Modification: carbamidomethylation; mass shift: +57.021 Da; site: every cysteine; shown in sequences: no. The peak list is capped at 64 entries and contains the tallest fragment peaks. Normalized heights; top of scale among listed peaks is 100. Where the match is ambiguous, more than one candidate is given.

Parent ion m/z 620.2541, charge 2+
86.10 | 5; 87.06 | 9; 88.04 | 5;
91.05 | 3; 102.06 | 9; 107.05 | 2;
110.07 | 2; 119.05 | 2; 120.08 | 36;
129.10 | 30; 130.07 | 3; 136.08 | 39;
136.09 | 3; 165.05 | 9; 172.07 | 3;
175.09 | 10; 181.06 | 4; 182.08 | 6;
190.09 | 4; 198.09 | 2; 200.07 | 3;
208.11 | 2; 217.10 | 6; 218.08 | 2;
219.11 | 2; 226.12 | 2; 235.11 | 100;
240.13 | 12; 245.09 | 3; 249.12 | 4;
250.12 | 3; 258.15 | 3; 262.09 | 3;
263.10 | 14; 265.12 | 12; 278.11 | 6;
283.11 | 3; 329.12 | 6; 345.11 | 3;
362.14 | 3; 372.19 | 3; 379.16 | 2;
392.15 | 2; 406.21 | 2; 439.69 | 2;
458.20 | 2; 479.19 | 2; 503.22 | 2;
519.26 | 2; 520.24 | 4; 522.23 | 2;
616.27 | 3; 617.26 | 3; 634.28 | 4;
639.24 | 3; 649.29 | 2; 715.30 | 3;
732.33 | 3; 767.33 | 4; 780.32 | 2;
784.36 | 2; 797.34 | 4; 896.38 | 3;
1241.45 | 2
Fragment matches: 182.08 [y(1)], 329.12 [y(2)], 263.10 [b(2)], 392.15 [b(3)], 520.24 [b(4)], 634.28 [b(5)], 797.34 [b(6)], 265.12 [y(2)-CH4SO], 379.16 [y(3)-CH4SO], 784.36 [y(6)-CH4SO], 245.09 [b(2)-H2O], 616.27 [b(5)-H2O], 617.26 [b(5)-NH3], 780.32 [b(6)-NH3], 88.04 [a(1)], 235.11 [a(2)], 240.13 [internal-EK-H2O], 250.12 [internal-NY-CO], 258.15 [internal-EK], 262.09 [internal-NM[Oxidation]], 278.11 [internal-NY], 372.19 [internal-EKN], 406.21 [internal-KNY], 519.26 [internal-FEKN], 87.06 [immonium N], 102.06 [immonium E], 120.08 [immonium F], 136.08 [immonium Y]
Proposed peptide: DFEKNYNM[Oxidation]Y - 90%
PTMs: oxidation on M8
Calculated monoisotopic mass: 1238.4914 Da
From protein: SPARC (Sparc, P16975)
Neutral mass: 1238.494 Da
Specificity: one end was not made by the enzyme
Order taken from the database: D1-F2

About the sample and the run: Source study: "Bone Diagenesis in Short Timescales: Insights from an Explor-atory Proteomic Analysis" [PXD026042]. Organism: Rattus rattus. Experimental condition: material: limb bone; extract: acid-insoluble guanidine hydrochloride extract. The proteins had been digested by trypsin. The instrument in this experiment was Q Exactive HF.